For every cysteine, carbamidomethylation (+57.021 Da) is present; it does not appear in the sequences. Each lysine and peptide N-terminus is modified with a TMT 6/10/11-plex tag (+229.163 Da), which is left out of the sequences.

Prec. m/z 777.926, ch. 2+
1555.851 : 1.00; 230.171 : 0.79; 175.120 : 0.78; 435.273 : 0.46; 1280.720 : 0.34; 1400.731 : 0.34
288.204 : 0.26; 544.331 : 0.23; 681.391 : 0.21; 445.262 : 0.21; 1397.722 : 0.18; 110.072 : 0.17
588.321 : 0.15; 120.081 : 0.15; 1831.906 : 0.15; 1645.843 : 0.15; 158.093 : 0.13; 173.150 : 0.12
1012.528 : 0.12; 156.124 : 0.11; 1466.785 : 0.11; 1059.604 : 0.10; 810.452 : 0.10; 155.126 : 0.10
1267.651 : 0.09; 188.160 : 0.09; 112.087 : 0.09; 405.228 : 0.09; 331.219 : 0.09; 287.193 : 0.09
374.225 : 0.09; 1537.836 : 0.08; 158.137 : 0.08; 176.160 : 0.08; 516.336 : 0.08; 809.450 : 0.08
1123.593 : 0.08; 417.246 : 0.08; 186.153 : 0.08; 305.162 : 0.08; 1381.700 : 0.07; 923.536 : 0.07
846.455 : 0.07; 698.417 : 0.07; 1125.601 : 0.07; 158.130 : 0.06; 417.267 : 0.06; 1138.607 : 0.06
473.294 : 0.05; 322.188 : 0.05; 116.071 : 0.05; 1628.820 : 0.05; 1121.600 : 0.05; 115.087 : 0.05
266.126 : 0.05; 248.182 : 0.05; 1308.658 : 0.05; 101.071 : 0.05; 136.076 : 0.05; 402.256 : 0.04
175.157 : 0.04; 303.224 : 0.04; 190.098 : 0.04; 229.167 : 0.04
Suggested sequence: GSAVHQLSEELR
Assignment confidence: very high
Could also be: none in contention
Molecular formula: C63[13C]4H112N19[15N]O22
Theoretical neutral mass: 1553.8365 Da
Matched intensity: 40%
Source protein: Epiplakin (EPPK1, P58107)
Organism: Homo sapiens
Neutral mass: 1553.837 Da
Marked peaks: y1 +R (175.12), y2 +L (288.20), y3 +E (417.25), b1 +G (287.19), b2 +S (374.23), b3 +A (445.26), b4 +V (544.33), b5 +H (681.39), b6 +Q (809.45), b6 2+ (405.23), b9 +LSE (1138.61), b10 +E (1267.65), y1-NH3 (158.09), a3 (417.27), a4 (516.34), Q immonium (101.07), H immonium (110.07), R-NH3 immonium (112.09), whole tag (230.17)

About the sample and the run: Taxonomy: Homo sapiens. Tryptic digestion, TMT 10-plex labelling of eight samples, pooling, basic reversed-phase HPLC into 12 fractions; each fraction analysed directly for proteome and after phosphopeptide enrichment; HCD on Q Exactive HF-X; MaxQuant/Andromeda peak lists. Experimental condition: strain: iPSC line with NKX2-1 GFP and SFTPC tdTomato reporters; material: iPSC-derived alveolar epithelial type 2 cells; genotype: doxycycline-inducible KRAS G12D in AAVS1; extract: whole proteome; tmt mix: doxycycline vs vehicle. Protein digestion was performed with trypsin. Source instrument: Q Exactive HF-X. Multiply charged fragments may be listed at their singly charged m/z, since the data were charge-deconvoluted.